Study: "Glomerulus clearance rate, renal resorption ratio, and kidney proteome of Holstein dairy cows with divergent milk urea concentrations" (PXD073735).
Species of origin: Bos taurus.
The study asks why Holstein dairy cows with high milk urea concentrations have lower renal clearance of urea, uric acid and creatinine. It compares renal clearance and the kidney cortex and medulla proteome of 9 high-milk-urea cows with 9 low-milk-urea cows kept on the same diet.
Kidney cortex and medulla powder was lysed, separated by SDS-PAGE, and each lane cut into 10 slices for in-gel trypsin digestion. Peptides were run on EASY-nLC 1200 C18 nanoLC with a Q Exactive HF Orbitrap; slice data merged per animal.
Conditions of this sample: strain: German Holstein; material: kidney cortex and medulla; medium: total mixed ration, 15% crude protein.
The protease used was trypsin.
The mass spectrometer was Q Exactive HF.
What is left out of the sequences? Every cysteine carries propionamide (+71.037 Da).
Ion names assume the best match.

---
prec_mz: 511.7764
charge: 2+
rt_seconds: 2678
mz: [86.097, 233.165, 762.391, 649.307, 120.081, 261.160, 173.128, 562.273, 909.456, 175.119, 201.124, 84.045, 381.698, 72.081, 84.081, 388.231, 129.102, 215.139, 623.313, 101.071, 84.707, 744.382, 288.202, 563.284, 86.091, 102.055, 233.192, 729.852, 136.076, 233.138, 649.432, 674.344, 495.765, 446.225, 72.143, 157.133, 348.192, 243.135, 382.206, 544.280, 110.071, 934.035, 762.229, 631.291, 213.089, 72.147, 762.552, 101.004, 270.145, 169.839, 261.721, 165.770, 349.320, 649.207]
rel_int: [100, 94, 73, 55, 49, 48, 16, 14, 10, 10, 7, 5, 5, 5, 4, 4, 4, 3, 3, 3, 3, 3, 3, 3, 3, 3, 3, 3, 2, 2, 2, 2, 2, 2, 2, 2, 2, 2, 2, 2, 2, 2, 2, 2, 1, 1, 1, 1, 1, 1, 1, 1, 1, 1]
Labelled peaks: immonium V 72.081 | immonium L/I 86.097 | immonium F 120.081 | LS-28 internal 173.128 | y(1) 175.119 | LS internal 201.124 | a(2) 233.165 | b(2) 261.160 | FLS internal 348.192 | y(6)^2 381.698 | y(3) 388.231 | y(7)-18^2 446.225 | y(4) 562.273 | y(5)-18 631.291 | y(5) 649.307 | y(6)-18 744.382 | y(6) 762.391 | y(7) 909.456
Best match: LFLSCNVR, firm, 99%
Modified residues: only the fixed ones | Calculated monoisotopic mass: 1021.5379 Da | Precursor mass error: +0.4 ppm | Explained intensity: 86% | Cleavages seen: 6 of 7 | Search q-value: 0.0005 | Protein's organism: Bos taurus